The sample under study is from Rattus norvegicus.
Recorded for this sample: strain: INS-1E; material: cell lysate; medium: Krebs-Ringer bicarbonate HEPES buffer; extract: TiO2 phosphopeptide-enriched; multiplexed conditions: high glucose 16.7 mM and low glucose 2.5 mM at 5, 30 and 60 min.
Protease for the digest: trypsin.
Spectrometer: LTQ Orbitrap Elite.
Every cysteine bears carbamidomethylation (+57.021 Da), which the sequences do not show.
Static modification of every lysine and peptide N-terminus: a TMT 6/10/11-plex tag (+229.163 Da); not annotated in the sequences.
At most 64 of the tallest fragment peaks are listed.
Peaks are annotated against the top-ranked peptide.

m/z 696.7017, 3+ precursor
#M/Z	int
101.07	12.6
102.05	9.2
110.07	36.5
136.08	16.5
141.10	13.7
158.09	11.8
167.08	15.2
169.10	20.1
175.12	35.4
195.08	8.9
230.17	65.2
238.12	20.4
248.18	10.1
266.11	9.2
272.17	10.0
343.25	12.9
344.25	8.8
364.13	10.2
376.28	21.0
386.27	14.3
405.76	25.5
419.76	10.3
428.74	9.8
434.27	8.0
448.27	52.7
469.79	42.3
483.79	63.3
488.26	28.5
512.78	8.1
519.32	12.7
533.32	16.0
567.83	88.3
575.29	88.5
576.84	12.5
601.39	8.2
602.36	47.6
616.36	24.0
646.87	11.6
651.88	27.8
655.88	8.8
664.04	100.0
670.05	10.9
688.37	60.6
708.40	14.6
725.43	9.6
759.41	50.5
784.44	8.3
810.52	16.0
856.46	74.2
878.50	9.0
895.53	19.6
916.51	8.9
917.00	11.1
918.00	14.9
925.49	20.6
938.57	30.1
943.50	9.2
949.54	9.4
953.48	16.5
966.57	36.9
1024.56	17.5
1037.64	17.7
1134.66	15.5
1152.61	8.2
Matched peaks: 175.12 [y1 +R], 488.26 [y5], 575.29 [y6 +S], 688.37 [y7 +L], 759.41 [y8 +A], 856.46 [y9 +P], 428.74 [y9^2], 386.27 [b1 +R], 725.43 [b6], 419.76 [b7^2 +L], 895.53 [b8 +G], 448.27 [b8^2], 966.57 [b9 +A], 483.79 [b9^2], 533.32 [b10^2 +V], 158.09 [y1-NH3], 925.49 [y10-H3PO4], 1024.56 [y11-H3PO4], 512.78 [y11-H3PO4^2], 1152.61 [y13-H3PO4], 708.40 [b6-NH3], 878.50 [b8-NH3], 949.54 [b9-NH3], 1134.66 [b11-H3PO4], 567.83 [b11-H3PO4^2], 616.36 [b12-H3PO4^2], 651.88 [b13-H3PO4^2], 938.57 [a9], 664.04 [parent-H3PO4^3], 141.10 [int(PA-CO)], 169.10 [int(PA)], 364.13 [int(VS(ph)P)], 101.07 [immonium Q], 230.17 [whole tag]
Plausible peptides:
#1 RPAGGGLGAVS(ph)PALSGGQAR | 99%
Mods: phosphorylation on S11
Chemical formula: C82[13C]4H148N28[15N]O29P
Bond coverage: 12 of 19
Taxon: Rattus norvegicus
Neutral mass: 2087.083 Da